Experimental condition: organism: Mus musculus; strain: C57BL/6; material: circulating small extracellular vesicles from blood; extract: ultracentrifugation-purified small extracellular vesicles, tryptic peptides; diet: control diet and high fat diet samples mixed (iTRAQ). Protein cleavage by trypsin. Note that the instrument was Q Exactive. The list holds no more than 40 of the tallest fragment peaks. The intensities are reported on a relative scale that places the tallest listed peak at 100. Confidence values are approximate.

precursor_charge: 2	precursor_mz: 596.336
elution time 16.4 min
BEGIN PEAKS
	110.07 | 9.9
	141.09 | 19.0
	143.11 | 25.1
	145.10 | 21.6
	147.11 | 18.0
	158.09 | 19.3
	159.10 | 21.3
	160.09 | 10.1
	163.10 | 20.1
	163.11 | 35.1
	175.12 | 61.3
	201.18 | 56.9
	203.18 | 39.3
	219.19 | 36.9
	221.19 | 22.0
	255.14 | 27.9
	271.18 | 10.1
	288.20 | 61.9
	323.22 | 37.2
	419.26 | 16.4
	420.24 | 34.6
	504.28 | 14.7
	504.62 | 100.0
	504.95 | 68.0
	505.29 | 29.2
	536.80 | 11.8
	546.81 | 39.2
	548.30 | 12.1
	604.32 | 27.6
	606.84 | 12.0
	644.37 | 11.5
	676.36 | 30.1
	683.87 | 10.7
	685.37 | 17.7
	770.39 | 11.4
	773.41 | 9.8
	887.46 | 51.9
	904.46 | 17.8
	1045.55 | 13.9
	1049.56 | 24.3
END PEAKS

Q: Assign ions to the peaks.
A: y1+ = 175.12, y2+ = 288.20, y5+ = 644.37, y6+ = 773.41, b1+ = 419.26, b2+ = 548.30, b3+ = 676.36, b5+ = 904.46, y1-NH3+ = 158.09, y2-NH3+ = 271.18

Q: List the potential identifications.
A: (+304.21)-NEQVEIR (confidence 0.98)

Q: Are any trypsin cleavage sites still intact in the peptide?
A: None were missed.

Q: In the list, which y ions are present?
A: y1, y2, y5 and y6.

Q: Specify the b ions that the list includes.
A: b1, b2, b3 and b5.

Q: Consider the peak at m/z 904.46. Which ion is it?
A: The signal at m/z 904.46 corresponds to b5+, namely the first 5 residues (NEQVE), charge 1+.